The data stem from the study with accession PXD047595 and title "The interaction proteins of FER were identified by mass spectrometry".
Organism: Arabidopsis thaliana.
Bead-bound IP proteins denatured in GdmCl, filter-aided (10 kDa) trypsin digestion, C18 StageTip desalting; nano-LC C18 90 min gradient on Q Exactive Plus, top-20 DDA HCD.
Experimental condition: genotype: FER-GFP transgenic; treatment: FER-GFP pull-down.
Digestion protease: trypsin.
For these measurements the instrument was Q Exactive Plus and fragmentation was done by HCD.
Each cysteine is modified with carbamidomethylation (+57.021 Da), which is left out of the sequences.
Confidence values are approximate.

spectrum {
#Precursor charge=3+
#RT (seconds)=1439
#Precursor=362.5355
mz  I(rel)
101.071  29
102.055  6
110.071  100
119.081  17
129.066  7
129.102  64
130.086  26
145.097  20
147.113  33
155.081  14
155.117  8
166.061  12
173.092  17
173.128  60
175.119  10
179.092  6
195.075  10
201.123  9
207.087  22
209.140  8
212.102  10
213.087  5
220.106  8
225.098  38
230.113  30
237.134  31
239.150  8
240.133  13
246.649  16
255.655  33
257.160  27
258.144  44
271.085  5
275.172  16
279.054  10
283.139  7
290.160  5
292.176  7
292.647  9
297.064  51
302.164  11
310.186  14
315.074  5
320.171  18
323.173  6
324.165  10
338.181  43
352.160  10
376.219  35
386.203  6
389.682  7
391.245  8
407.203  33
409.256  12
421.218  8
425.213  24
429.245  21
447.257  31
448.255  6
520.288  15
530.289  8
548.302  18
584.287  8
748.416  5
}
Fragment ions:
147.113 y1 +K
275.172 y2 +Q
376.219 y3 +T
447.257 y4 +A
548.302 y5 +T
748.416 y7 +SI
201.123 b2 +TV
338.181 b3 +H
425.213 b4 +S
320.171 b6 2+ +IT
129.102 y1-H2O
130.086 y1-NH3
257.160 y2-H2O
258.144 y2-NH3
429.245 y4-H2O
530.289 y5-H2O
407.203 b4-H2O
520.288 b5-H2O
173.128 a2
310.186 a3
145.097 internal TA-CO
155.081 internal TA-H2O
173.092 internal TA
207.087 internal HS-H2O
209.140 internal VH-CO
212.102 internal TQ-H2O
225.098 internal HS
230.113 internal TQ
237.134 internal VH
324.165 internal VHS
101.071 imm Q
110.071 imm H
Possible identities:
  TVHSITATQK: firm
Theoretical neutral mass: 1084.5877 Da | Precursor mass error: -2.8 ppm | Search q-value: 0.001 | Neutral mass: 1084.585 Da | Termini: one end was not made by the enzyme | Residues whose order the peaks leave open: T1-V2